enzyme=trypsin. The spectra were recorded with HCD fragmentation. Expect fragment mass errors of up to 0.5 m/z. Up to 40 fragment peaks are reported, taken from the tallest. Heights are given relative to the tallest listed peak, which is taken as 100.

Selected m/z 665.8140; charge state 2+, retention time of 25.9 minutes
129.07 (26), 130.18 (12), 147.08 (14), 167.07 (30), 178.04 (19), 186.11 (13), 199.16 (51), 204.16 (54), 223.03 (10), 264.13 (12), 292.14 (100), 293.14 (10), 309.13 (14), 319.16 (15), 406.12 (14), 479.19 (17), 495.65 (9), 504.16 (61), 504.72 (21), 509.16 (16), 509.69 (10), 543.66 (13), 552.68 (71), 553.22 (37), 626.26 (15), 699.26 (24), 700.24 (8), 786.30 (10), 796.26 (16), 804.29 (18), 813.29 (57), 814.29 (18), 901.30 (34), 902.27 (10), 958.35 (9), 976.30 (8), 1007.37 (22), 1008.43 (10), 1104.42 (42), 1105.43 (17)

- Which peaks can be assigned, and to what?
  y1-H2O+ = 129.07; y1+ = 147.08; y2-H2O+ = 186.11; a2+ = 199.16; y2+ = 204.16; y3+ = 319.16; y4+ = 479.19; y8++ = 504.16; y9-H2O++ = 543.66; y9++ = 552.68; y6+ = 699.26; y6+ M+1 = 700.24; y7-NH3+ = 796.26; y7+ = 813.29; y7+ M+1 = 814.29; y8+ = 1007.37; y8+ M+1 = 1008.43; y9+ = 1104.42; y9+ M+1 = 1105.43

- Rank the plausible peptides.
  LIPH[Carbamidomethyl]NGYC[Carbamidomethyl]DGK
Est. probability: 90%

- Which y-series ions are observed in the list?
  y1, y2, y3, y4, y6, y7, y8 and y9.

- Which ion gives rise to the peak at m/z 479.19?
  The ion observed at m/z 479.19 is y4+. It represents the last 4 residues (CDGK), charge 1+.

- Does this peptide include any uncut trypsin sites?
  The peptide contains none.